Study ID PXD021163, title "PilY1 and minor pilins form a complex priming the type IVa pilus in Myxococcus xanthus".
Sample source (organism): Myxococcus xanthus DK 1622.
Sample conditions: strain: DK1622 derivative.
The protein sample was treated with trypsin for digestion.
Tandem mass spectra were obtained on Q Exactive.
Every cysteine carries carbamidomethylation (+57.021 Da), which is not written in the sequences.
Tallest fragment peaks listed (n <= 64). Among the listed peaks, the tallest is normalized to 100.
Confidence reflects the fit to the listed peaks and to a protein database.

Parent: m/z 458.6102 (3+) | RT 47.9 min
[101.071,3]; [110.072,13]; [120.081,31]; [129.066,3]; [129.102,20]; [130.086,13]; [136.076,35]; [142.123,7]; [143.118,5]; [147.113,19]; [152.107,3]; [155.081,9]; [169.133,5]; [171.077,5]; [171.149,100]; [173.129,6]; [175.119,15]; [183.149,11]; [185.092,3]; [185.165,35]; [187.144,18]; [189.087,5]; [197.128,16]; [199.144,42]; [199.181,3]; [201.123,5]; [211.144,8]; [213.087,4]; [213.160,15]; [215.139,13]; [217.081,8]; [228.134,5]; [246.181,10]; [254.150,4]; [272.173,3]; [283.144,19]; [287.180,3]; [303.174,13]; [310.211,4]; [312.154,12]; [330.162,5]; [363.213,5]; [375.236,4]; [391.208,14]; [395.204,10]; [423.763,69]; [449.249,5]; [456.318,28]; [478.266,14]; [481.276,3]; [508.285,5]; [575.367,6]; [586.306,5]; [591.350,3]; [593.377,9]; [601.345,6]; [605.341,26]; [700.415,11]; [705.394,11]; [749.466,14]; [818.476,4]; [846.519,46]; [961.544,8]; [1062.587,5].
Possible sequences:
1. VVLTDPGVHPLVK, probability 99%
Formula: C64H108N16O17
Monoisotopic mass: 1372.8078 Da
Precursor mass error: +0.7 ppm
Organism: Myxococcus xanthus
Observed mass: 1372.809 Da
Fragment assignments: [(110.072, "immonium H"), (129.102, "y1-H2O"), (130.086, "y1-NH3"), (147.113, "y1"), (155.081, "PG internal"), (171.149, "a2"), (183.149, "PL-CO internal"), (185.092, "DP-CO internal"), (185.165, "VL-CO internal"), (187.144, "LT-CO internal"), (189.087, "TD-CO internal"), (197.128, "LT-H2O internal"), (199.144, "b2"), (211.144, "PL internal"), (213.087, "DP internal"), (213.160, "VL internal"), (215.139, "LT internal"), (217.081, "TD internal"), (246.181, "y2"), (254.150, "PGV internal"), (310.211, "PLV internal"), (375.236, "y7^2+"), (391.208, "PGVH internal"), (423.763, "y8^2+"), (456.318, "y4"), (481.276, "y9^2+"), (508.285, "b10^2+"), (593.377, "y5"), (601.345, "PGVHPL internal"), (749.466, "y7"), (846.519, "y8"), (961.544, "y9"), (1062.587, "y10")]